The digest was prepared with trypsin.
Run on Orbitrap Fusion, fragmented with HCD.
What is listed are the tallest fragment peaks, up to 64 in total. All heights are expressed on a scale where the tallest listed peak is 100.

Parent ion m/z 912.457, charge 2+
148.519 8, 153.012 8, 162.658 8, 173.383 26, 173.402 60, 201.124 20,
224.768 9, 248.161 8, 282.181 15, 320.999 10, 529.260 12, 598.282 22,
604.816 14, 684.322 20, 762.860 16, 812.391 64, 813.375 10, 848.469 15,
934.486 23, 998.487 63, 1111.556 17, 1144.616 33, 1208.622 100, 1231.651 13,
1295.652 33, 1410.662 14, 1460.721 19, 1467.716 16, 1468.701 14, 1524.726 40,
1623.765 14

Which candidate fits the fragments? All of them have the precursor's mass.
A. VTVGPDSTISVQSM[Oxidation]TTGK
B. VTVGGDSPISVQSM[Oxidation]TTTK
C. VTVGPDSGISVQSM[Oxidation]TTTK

B, that is, VTVGGDSPISVQSM[Oxidation]TTTK. b and y ions matched to peaks: 6 for A, 15 for B and 10 for C.

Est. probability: 0.99
Peaks accounted for: 1208.622 [y11], 812.391 [y7], 998.487 [y9], 1524.726 [y15], 1295.652 [y12], 1144.616 [y11-CH4SO], 934.486 [y9-CH4SO], 598.282 [b7-H2O], 684.322 [y6], 201.124 [b2], 1460.721 [y15-CH4SO], 1111.556 [y10], 762.860 [y15^2+], 1467.716 [y14], 282.181 [b3-H2O], 1623.765 [y16], 1410.662 [y13], 604.816 [y11^2+], 1231.651 [y12-CH4SO], 529.260 [b6], 248.161 [y2]